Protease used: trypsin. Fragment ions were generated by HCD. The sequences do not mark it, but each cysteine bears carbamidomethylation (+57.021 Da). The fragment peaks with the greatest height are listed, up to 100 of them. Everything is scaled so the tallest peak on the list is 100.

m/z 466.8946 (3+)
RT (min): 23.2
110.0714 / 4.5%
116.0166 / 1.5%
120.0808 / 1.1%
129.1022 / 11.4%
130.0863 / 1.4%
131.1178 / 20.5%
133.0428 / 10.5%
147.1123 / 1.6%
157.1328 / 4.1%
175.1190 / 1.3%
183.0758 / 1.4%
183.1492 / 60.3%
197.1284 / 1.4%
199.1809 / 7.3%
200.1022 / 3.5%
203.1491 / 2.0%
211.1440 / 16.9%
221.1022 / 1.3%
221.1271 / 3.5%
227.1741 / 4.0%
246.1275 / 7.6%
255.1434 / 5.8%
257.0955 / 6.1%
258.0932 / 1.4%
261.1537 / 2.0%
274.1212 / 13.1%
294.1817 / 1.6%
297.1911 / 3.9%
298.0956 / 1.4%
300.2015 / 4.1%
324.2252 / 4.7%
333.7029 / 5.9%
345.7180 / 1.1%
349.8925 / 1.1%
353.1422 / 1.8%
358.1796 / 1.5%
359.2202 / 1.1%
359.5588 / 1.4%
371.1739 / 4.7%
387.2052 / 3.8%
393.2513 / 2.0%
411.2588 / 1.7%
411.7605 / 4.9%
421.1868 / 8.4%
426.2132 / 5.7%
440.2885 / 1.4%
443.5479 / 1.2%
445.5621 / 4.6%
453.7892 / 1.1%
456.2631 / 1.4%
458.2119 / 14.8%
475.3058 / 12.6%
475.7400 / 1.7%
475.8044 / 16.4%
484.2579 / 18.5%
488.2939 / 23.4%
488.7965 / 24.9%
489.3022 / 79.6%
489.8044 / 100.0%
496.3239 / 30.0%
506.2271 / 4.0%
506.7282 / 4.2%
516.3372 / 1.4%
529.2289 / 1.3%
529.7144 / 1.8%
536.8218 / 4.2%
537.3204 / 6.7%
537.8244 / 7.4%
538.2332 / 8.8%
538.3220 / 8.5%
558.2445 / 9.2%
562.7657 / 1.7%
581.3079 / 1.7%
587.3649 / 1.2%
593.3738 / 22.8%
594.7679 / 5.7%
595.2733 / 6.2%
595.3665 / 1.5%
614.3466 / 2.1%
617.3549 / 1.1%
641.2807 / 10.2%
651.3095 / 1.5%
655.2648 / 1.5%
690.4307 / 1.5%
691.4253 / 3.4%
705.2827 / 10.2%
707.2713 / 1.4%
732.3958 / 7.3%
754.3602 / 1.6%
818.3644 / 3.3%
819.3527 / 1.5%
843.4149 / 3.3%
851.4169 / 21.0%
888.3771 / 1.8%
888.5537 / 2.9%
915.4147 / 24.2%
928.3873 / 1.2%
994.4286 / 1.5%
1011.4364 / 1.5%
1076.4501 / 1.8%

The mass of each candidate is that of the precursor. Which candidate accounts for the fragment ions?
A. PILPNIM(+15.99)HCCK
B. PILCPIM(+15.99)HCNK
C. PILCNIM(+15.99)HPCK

PILCPIM(+15.99)HCNK, option B. Number of matched b and y ions: 6 for A, 16 for B and 9 for C.

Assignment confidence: very high, 99%
Peaks accounted for:
a2 183.1492
y7 915.4147
y7-CH4SO 851.4169
b4 484.2579
b2 211.1440
y7²⁺ 458.2119
y1-H2O 129.1022
imm. C(cam) 133.0428
y5 705.2827
y5-CH4SO 641.2807
y4 558.2445
y8²⁺ 538.2332
y3 421.1868
y9²⁺ 13C 595.2733
y9²⁺ 594.7679
y7-CH4SO²⁺ 426.2132
b3 324.2252
internal LCP 371.1739
prec-CH4SO³⁺ 445.5621
imm. H 110.0714
y8-CH4SO²⁺ 13C 506.7282
y8-CH4SO²⁺ 506.2271
internal ILC 387.2052
y6 818.3644
y2 261.1537
y8-NH3²⁺ 529.7144
y5²⁺ 353.1422
b5 581.3079
y9-CH4SO²⁺ 562.7657
y6-CH4SO 754.3602
y1 147.1123
internal PIM(+15.99)HC 655.2648
internal PIM(+15.99) 358.1796
y10²⁺ 651.3095
a4 456.2631
y1-NH3 130.0863